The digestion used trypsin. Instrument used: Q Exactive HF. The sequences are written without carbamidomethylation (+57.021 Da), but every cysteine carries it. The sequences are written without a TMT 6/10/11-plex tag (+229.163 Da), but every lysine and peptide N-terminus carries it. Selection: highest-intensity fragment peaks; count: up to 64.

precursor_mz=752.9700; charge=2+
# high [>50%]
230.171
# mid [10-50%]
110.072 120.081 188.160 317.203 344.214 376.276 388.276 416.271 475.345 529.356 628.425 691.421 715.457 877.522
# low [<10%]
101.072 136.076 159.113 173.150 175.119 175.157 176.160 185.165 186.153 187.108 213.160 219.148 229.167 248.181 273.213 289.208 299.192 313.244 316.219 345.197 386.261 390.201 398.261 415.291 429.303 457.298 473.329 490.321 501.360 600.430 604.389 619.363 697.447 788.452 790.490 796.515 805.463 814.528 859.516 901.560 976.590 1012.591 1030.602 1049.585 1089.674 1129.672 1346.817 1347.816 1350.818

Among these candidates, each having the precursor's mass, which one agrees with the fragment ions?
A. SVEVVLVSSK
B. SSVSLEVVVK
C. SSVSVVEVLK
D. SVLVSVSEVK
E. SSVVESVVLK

Best fit: D
How many b and y ions match? 5 for A, 5 for B, 3 for C, 17 for D and 3 for E.

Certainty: highly likely, 90%
Peak identities:
159.11: int(VS-CO)
185.17: int(VL-CO)
187.11: int(VS)
213.16: int(VL)
230.17: tag ion
289.21: a1
317.20: b1
376.28: y1
388.28: a2
398.26: b2-H2O
416.27: b2
475.35: y2
501.36: a3
529.36: b3
600.43: a4
604.39: y3
628.43: b4
691.42: y4
697.45: b5-H2O
715.46: b5
790.49: y5
796.52: b6-H2O
814.53: b6
859.52: y6-H2O
877.52: y6
901.56: b7
976.59: y7
1012.59: b8-H2O
1030.60: b8
1089.67: y8
1129.67: b9